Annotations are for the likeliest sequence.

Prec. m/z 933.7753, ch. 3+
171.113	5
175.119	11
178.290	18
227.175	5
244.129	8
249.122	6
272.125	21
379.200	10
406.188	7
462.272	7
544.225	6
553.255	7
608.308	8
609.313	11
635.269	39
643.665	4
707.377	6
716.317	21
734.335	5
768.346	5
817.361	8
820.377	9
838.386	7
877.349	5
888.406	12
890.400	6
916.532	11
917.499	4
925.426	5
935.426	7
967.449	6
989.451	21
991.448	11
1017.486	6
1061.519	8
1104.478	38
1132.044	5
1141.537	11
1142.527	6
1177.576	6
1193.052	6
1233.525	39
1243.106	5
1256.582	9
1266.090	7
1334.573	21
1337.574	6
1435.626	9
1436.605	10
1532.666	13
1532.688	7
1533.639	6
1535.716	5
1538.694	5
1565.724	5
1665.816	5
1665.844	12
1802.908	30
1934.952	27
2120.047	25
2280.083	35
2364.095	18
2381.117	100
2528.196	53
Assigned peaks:
175.12 y1 +R
462.27 y4 +SIS
608.31 y10++
1665.84 y14
1802.91 y15 +H
2120.05 y18 +SVM
2280.08 y19 +C[Carbamidomethyl]
2381.12 y20 +T
2528.20 y21 +F
272.13 b3 +GDV
1334.57 b12
1132.04 y19-NH3++
2364.10 y20-NH3
244.13 a3
249.12 int FT
Shortlist:
* GDVFTC[Carbamidomethyl]SVMHEALHNHYT[Dehydrated]QKSISR - long shot, 30%
* another sequence or form - likely, 70%
Measured neutral mass: 2798.304 Da

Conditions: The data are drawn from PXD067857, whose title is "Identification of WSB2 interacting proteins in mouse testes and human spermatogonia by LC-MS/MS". The study covers Homo sapiens and Mus musculus. Sample conditions: material: spermatogonia cell line lysate; treatment: anti-WSB2 pull-down. For digestion, trypsin was used. What were the spectra measured on? Orbitrap Fusion Lumos. Multiply charged fragments may be listed at their singly charged m/z, since the data were charge-deconvoluted.